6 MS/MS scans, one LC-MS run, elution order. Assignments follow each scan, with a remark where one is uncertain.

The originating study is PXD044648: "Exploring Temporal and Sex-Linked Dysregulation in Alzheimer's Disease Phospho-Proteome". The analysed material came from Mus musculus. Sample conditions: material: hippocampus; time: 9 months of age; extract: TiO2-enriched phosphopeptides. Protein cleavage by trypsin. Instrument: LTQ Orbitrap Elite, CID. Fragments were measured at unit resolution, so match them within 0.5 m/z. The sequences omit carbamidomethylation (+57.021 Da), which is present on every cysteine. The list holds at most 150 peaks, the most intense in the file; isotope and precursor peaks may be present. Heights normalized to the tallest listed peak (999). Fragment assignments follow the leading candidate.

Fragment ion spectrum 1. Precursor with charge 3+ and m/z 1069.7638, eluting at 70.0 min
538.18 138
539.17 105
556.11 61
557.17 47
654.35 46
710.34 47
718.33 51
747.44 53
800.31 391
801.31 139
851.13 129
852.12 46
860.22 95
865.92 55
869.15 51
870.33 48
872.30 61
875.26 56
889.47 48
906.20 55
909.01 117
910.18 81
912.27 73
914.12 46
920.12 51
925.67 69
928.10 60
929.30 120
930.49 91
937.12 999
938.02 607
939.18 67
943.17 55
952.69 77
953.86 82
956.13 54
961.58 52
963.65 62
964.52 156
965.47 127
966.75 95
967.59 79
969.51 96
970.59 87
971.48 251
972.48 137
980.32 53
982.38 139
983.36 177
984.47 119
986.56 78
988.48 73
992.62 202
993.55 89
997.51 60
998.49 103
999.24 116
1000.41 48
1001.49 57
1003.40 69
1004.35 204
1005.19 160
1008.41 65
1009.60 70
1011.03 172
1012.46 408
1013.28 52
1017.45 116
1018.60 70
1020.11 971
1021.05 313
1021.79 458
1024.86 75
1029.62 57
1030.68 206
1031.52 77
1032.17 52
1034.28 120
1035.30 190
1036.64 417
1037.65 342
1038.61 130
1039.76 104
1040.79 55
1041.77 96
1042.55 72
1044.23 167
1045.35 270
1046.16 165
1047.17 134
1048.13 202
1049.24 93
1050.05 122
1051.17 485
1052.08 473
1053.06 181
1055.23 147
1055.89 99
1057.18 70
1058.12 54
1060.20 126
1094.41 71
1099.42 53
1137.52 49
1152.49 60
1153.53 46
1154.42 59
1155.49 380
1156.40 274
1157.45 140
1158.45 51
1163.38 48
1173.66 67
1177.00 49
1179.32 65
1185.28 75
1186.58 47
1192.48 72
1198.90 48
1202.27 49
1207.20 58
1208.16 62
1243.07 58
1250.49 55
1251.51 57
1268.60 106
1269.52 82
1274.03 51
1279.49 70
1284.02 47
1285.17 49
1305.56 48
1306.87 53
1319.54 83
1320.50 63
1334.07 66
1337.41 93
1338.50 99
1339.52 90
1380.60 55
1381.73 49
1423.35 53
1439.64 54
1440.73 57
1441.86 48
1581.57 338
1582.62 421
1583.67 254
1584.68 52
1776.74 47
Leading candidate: unidentified
Neutral mass: 3206.270 Da

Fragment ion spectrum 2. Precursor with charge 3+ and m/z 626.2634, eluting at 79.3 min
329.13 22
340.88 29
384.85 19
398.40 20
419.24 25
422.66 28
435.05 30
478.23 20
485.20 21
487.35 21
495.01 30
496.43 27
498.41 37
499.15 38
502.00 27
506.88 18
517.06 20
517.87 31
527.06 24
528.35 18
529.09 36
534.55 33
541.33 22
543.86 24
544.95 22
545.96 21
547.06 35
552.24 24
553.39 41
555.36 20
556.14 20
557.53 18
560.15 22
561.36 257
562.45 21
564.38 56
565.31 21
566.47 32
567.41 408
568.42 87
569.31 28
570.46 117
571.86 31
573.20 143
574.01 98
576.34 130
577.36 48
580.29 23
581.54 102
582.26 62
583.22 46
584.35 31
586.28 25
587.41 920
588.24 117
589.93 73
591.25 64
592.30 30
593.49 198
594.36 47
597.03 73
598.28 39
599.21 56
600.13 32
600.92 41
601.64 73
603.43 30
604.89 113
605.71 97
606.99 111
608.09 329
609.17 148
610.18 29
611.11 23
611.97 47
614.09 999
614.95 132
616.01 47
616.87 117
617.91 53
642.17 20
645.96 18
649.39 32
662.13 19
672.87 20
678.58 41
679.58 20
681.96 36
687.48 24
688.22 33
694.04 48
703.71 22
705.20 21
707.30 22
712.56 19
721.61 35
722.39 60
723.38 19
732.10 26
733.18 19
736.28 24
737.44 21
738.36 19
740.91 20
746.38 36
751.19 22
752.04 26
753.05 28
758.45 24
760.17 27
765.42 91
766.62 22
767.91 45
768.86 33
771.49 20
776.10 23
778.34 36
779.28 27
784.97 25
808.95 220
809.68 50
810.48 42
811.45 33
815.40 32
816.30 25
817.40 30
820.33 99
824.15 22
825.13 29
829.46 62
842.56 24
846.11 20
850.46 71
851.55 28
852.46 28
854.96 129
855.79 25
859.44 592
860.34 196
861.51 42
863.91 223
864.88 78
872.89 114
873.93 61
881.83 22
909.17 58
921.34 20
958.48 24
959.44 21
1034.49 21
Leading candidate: no confident match
Neutral mass: 1875.768 Da

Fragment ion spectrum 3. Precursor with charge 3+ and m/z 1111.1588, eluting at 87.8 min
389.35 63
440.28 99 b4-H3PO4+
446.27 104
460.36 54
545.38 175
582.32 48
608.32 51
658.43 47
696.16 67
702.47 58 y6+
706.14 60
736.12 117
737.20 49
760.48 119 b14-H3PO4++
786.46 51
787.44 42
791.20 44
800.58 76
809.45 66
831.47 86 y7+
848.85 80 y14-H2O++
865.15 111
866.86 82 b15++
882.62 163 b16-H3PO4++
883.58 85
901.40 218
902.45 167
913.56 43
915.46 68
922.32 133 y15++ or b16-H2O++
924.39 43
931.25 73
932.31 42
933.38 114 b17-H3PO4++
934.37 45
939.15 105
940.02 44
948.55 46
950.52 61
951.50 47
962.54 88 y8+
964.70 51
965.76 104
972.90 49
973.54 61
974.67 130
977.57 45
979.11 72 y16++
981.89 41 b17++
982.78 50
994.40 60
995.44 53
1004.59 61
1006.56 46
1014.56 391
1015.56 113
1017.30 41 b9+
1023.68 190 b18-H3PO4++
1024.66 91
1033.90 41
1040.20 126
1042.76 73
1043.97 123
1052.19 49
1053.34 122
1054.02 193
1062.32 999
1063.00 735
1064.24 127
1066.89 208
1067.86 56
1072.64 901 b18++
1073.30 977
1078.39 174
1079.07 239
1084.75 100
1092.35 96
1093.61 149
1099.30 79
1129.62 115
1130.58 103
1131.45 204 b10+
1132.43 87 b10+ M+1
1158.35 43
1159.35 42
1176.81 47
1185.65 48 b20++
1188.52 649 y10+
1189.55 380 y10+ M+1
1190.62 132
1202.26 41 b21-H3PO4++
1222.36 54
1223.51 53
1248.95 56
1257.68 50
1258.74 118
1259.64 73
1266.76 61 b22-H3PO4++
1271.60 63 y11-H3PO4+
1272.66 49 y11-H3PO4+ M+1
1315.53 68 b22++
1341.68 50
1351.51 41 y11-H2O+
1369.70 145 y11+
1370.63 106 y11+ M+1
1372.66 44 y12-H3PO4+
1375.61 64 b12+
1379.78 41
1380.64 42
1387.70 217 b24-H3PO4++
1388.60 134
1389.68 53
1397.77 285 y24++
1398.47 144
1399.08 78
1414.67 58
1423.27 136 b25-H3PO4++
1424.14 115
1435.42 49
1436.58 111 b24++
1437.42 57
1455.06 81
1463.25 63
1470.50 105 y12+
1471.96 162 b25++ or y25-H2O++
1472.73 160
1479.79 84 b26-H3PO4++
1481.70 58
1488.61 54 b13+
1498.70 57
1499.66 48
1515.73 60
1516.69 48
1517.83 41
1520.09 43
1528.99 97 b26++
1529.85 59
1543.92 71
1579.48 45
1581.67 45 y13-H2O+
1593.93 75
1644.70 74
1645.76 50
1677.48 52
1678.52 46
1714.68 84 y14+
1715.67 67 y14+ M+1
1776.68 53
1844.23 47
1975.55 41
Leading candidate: KLES(+79.97)PPPSTNPFLEDETT(+79.97)PEMEELALEK 0.70; alternatively KLESPPPS(+79.97)TNPFLEDETT(+79.97)PEMEELALEK 0.15; alternatively KLESPPPST(+79.97)NPFLEDETT(+79.97)PEMEELALEK 0.05
Too few site-determining ions to place the modification firmly.
Neutral mass: 3330.455 Da

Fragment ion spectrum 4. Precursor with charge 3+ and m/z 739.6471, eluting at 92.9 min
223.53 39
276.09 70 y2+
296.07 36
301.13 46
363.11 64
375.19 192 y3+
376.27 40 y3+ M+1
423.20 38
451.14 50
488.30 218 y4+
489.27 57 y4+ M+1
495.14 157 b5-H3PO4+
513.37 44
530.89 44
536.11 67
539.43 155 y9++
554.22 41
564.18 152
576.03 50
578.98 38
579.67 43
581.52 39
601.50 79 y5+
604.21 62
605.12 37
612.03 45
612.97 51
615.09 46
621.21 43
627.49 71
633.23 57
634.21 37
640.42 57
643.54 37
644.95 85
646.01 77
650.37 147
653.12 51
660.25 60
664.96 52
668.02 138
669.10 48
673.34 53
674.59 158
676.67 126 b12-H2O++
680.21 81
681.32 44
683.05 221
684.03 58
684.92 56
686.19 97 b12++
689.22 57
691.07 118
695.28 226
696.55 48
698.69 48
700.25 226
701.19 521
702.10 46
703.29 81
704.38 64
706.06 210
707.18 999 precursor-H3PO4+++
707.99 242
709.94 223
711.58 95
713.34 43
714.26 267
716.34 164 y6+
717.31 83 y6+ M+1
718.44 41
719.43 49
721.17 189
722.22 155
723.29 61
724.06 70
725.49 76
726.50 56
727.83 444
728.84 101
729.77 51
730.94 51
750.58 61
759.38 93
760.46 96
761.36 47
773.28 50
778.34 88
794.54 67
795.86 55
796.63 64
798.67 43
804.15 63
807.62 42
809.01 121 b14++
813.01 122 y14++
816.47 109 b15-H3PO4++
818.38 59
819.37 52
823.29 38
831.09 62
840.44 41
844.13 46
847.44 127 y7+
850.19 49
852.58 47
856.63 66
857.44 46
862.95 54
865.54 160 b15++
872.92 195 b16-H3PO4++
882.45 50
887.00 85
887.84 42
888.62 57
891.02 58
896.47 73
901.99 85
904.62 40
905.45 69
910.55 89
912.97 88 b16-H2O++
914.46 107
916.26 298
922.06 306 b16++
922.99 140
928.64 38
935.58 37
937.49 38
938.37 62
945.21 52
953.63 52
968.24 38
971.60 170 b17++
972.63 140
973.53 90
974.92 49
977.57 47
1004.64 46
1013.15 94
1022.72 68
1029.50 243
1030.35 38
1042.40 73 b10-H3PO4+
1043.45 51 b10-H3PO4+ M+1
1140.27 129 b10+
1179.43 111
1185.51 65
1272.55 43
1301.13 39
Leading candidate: (-17.03)-QSLNS(+79.97)PS(+79.97)PGETEMDLLVTR 0.75; alternatively (-17.03)-QS(+79.97)LNSPS(+79.97)PGETEMDLLVTR 0.15
Too few site-determining ions to place the modification firmly.
Neutral mass: 2215.919 Da

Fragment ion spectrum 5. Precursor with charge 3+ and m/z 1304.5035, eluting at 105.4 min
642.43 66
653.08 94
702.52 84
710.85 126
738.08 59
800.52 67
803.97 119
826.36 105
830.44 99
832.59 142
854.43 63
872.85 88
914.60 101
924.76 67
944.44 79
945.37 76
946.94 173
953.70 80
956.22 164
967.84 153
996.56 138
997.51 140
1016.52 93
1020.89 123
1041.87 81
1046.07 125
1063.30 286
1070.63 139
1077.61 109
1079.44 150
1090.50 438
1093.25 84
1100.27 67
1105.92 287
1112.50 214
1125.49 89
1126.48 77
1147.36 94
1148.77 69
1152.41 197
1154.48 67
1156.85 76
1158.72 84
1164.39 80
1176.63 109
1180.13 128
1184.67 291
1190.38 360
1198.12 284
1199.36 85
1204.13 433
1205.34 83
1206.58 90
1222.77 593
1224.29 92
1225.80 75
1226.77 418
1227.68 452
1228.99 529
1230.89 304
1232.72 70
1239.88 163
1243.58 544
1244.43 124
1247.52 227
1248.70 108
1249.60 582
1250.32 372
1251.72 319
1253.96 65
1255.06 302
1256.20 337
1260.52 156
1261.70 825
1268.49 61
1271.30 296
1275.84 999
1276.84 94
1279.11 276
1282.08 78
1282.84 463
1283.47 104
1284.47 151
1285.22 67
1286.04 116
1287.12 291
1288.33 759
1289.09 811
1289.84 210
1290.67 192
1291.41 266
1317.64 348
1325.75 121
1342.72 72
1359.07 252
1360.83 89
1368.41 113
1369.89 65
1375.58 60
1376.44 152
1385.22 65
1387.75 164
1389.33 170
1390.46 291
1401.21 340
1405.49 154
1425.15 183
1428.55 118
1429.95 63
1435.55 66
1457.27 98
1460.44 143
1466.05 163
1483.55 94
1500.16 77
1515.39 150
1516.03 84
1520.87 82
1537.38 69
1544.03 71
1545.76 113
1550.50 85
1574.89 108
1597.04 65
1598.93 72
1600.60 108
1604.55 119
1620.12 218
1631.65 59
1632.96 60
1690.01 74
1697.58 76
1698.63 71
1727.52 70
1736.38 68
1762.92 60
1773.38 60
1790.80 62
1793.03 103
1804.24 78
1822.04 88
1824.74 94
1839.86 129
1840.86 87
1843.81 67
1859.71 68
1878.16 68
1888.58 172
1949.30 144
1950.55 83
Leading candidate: no confident match
Neutral mass: 3910.489 Da

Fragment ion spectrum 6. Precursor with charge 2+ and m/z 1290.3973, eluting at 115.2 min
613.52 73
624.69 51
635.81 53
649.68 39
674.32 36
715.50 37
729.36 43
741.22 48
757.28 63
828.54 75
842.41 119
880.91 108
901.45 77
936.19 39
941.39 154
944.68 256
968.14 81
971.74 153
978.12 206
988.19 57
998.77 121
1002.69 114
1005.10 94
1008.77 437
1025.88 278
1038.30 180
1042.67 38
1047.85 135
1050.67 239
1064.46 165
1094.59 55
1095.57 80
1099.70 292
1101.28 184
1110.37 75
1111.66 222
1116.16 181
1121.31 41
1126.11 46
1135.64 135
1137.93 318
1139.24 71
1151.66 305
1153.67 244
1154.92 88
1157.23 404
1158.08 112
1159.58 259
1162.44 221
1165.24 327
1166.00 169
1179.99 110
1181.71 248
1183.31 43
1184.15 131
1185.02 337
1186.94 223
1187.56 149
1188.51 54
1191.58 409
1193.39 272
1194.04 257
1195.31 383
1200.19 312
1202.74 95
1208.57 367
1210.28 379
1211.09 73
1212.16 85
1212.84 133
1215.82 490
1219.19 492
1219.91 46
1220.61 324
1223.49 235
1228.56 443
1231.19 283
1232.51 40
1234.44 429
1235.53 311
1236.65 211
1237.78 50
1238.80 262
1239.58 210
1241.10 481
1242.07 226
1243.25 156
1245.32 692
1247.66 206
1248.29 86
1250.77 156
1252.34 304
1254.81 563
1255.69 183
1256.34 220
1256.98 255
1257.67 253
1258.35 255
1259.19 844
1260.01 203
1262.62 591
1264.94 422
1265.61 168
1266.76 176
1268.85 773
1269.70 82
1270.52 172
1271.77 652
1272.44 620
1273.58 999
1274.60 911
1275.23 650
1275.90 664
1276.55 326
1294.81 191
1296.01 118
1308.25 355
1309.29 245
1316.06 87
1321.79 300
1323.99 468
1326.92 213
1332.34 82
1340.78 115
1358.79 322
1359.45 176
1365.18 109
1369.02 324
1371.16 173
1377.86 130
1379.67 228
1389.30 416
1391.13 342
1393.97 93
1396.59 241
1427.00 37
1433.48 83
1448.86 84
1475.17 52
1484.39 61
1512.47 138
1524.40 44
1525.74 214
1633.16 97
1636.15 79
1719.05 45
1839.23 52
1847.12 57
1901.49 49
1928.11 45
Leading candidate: none found
Neutral mass: 2578.780 Da